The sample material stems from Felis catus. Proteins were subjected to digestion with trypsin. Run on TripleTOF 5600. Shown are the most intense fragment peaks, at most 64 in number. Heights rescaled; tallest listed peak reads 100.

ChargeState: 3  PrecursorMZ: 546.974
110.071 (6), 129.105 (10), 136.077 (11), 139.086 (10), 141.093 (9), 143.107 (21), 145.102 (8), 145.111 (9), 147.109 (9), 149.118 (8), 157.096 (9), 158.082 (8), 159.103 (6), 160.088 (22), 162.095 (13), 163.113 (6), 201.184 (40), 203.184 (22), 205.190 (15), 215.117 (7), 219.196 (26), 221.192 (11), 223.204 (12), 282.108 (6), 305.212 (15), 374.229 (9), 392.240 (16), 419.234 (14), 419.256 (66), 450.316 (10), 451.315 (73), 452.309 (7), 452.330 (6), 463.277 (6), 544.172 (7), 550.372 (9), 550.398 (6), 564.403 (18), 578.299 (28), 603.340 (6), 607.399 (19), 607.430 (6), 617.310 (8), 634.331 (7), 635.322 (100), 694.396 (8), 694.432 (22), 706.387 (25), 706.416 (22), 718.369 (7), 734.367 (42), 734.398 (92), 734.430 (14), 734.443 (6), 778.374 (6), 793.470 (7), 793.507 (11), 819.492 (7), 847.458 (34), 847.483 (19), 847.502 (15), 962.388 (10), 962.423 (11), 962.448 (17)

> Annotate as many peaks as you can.
y(1) (451.315), y(2) (564.403), b(1) (419.256), b(3) (603.340), b(4) (718.369), whole tag (305.212)

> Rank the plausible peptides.
[+304.2054]-NPSDEDLLK[+304.2054]
How sure: high
Other contenders: none close

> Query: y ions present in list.
y1 and y2.

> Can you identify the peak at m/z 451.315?
m/z 451.315 is assigned as y(1), that is, the last residue (K), charge 1+.

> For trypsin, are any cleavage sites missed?
None were missed.

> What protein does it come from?
Gastric inhibitory polypeptide (A0ABI7ZNI1), residues 182 to 190; it is shared, with other genes numbering 1.